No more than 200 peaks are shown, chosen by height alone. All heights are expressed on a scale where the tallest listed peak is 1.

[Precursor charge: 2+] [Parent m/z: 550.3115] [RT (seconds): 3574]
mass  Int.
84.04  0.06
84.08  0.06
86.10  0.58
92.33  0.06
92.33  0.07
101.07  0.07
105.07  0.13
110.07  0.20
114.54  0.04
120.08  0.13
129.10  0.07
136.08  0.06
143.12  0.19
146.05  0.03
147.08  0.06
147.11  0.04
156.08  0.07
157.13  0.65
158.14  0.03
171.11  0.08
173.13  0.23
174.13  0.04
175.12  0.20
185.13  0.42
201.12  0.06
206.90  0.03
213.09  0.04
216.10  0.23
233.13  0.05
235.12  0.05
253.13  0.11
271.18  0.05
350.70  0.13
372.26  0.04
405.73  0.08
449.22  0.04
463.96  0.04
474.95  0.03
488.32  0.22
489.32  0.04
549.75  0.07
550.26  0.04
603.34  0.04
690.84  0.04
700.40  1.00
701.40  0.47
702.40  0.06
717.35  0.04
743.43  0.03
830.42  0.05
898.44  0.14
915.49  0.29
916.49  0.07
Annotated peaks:
84.04	Q-NH3 immonium
86.10	L/I immonium
101.07	Q immonium
157.13	a2
158.14	a2+i
173.13	int(LS-CO)
174.13	int(LS-CO)+i
175.12	y1
185.13	b2
201.12	int(LS)
213.09	int(PD)
216.10	int(SQ)
271.18	y2-NH3
350.70	y6^2
405.73	y7-H2O^2
488.32	y4
489.32	y4+i
603.34	y5
700.40	y6
701.40	y6+i
702.40	y6+2i
915.49	y8
916.49	y8+i
Top hit: ALSQPDTVLR (confidence 99%)
Elemental formula: C47H82N14O16 | Matched intensity: 71% | Bonds covered: 5 of 9 | From protein: Ribonuclease inhibitor (Rnh1, Q91VI7) | Taxon: Mus musculus | Observed mass: 1098.608 Da | Stretches of unproven order: A1-L2, S3-Q4, T7-L9

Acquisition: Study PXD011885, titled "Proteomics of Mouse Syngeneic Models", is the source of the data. Biological source: Mus musculus. The sample: strain: LLCsr; tumor type: lung cancer; extract: membrane-enriched fraction. Proteins were subjected to digestion with trypsin. The spectra come from Q Exactive, and fragmentation was by HCD.